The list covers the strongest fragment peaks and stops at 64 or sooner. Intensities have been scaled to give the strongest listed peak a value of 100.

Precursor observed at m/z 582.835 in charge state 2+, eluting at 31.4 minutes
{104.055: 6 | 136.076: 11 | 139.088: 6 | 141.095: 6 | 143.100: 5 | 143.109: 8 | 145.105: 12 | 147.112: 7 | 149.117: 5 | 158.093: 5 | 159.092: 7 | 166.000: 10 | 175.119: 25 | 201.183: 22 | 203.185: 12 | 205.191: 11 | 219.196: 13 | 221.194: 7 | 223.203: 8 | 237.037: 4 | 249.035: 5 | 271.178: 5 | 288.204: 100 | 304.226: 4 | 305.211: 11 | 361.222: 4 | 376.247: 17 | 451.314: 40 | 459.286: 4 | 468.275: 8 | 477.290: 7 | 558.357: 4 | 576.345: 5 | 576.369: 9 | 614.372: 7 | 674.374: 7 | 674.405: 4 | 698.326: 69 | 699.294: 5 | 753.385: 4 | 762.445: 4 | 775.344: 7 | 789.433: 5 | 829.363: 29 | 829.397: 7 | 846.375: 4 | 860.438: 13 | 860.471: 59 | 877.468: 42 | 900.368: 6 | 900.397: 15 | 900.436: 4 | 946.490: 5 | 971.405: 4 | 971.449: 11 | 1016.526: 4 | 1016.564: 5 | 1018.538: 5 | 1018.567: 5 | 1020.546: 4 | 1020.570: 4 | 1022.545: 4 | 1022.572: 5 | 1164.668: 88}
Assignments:
288.20  y2
1164.67  precursor
877.47  b5
175.12  y1
376.25  b1
305.21  tag ion
576.37  b3
159.09  Imm-W
477.29  b2
158.09  y1-NH3
271.18  y2-NH3
789.43  y6
762.45  b4
459.29  b2-H2O
558.36  b3-H2O
Putative peptide: (+304.21)-ATVWDLR
Confidence in the match: firm, 99%
Alternatives: none
Modified residues: an iTRAQ 8-plex tag on the N-terminus
Chemical formula: C46[13C]7H85N14[15N]O14
Calculated monoisotopic mass: 1163.6606 Da
Backbone bonds with an ion: 6 of 6
Observed mass: 1163.655 Da

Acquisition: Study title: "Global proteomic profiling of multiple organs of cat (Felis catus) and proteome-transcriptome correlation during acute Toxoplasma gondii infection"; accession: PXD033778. The sample derives from Felis catus. Sample conditions: time: 7 days post-infection. Proteolytic enzyme: trypsin. Run on TripleTOF 5600.